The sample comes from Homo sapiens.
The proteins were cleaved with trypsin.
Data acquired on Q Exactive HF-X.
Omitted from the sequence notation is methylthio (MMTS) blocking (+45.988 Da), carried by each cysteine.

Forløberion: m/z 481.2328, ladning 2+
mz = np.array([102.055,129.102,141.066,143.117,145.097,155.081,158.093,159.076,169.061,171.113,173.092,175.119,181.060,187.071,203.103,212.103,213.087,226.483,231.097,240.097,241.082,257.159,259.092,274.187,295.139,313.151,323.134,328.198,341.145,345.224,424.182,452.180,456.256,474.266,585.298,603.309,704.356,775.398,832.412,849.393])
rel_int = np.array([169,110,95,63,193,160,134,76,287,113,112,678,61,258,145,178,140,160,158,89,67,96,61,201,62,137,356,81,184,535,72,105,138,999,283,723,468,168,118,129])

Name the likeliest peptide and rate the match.
1. EGATEEAVR: firm

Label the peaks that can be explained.
474.266 (y4), 603.309 (y5), 175.119 (y1), 345.224 (y3), 704.356 (y6), 169.061 (b2-H2O), 585.298 (y5-H2O), 187.071 (b2), 274.187 (y2), 145.097 (int AT-CO), 341.145 (b4-H2O), 102.055 (a1), 775.398 (y7), 155.081 (int AT-H2O), 231.097 (int TE), 203.103 (int TE-CO), 213.087 (int TE-H2O), 456.256 (y4-H2O), 158.093 (y1-NH3), 832.412 (y8), 171.113 (int AV), 173.092 (int AT), 257.159 (y2-NH3), 240.097 (b3-H2O), 328.198 (y3-NH3), 159.076 (a2), 241.082 (int EE-H2O), 143.117 (int AV-CO), 259.092 (int EE)